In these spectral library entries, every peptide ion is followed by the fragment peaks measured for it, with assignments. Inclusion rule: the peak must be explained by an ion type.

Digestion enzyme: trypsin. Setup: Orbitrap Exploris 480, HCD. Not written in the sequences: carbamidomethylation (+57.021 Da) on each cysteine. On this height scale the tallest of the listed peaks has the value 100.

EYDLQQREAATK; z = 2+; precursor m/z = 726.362
- moz:147.113, relInt:100, id:y1
- moz:265.118, relInt:96, id:a2
- moz:717.854, relInt:94, id:p-H2O++ M+1
- moz:717.356, relInt:86, id:p-H2O++
- moz:248.160, relInt:82, id:y2
- moz:1159.601, relInt:74, id:y10
- moz:931.495, relInt:70, id:y8
- moz:129.102, relInt:69, id:y1-H2O
- moz:1204.559, relInt:65, id:b10
- moz:522.793, relInt:52, id:y9++
- moz:390.129, relInt:52, id:b3-H2O
- moz:275.103, relInt:51, id:b2-H2O
- moz:130.086, relInt:51, id:y1-NH3
- moz:803.439, relInt:47, id:y7
- moz:1176.565, relInt:40, id:a10
- moz:1305.600, relInt:37, id:b11
- moz:580.306, relInt:36, id:y10++
- moz:1044.583, relInt:34, id:y9
- moz:319.197, relInt:33, id:y3
- moz:230.149, relInt:32, id:y2-H2O
- moz:661.838, relInt:32, id:y11++
- moz:408.140, relInt:29, id:b3
- moz:1287.591, relInt:26, id:b11-H2O
- moz:136.076, relInt:25, id:imm. Y
- moz:1133.517, relInt:25, id:b9
- moz:1186.550, relInt:23, id:b10-H2O
- moz:914.472, relInt:19, id:y8-NH3
- moz:1142.575, relInt:19, id:y10-NH3
- moz:1277.604, relInt:18, id:a11
- moz:913.483, relInt:18, id:y8-H2O
- moz:675.377, relInt:17, id:y6
- moz:1062.486, relInt:17, id:b8
- moz:390.234, relInt:15, id:y4
- moz:1105.525, relInt:15, id:a9
Posterior probability: 99%

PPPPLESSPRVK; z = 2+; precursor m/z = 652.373
- moz:555.319, relInt:100, id:y10++
- moz:603.845, relInt:67, id:y11++
- moz:1109.630, relInt:56, id:y10
- moz:1012.577, relInt:30, id:y9
- moz:506.792, relInt:21, id:y9++
- moz:195.112, relInt:17, id:b2
- moz:167.118, relInt:10, id:a2
- moz:802.441, relInt:9, id:y7
- moz:673.398, relInt:8, id:y6
- moz:1206.683, relInt:7, id:y11
- moz:915.524, relInt:7, id:y8
- moz:546.807, relInt:5, id:y10-NH3++
- moz:183.149, relInt:4, id:internal-PL-CO
- moz:211.144, relInt:3, id:internal-PL
- moz:546.313, relInt:3, id:y10-H2O++
- moz:595.334, relInt:2, id:y11-NH3++
- moz:1092.607, relInt:2, id:y10-NH3
- moz:643.859, relInt:2, id:p-NH3++
- moz:499.334, relInt:2, id:y4
- moz:437.240, relInt:2, id:internal-PPLE
- moz:586.368, relInt:2, id:y5
- moz:458.269, relInt:2, id:y8++
- moz:995.548, relInt:1, id:y9-NH3
- moz:340.185, relInt:1, id:internal-PLE
- moz:529.783, relInt:1, id:b10++
- moz:498.281, relInt:1, id:y9-NH3++
- moz:594.838, relInt:1, id:y11-H2O++
- moz:534.290, relInt:1, id:internal-PPPLE
Posterior probability: 99%